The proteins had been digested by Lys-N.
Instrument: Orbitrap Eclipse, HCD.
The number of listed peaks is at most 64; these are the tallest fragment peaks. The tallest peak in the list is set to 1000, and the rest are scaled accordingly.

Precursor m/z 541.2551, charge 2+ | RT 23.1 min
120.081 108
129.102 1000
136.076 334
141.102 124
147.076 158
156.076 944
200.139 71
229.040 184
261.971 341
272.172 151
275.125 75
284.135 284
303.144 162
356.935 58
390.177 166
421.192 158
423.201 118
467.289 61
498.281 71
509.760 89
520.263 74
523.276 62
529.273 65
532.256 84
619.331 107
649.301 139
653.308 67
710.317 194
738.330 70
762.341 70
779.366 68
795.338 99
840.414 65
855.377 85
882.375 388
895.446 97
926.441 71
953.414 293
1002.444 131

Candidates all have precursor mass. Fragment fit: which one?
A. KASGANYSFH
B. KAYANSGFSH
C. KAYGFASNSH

Choice A (KASGANYSFH). b and y ions matched: 11 for A, 6 for B and 5 for C.

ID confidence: 99%
Peak labels:
120.08  immonium F
136.08  immonium Y
156.08  y1
200.14  b2
303.14  y2
390.18  y3
529.27  b6
532.26  precursor-H2O++
738.33  y6
762.34  b8-NH3
779.37  b8
795.34  y7
882.38  y8
926.44  b9
953.41  y9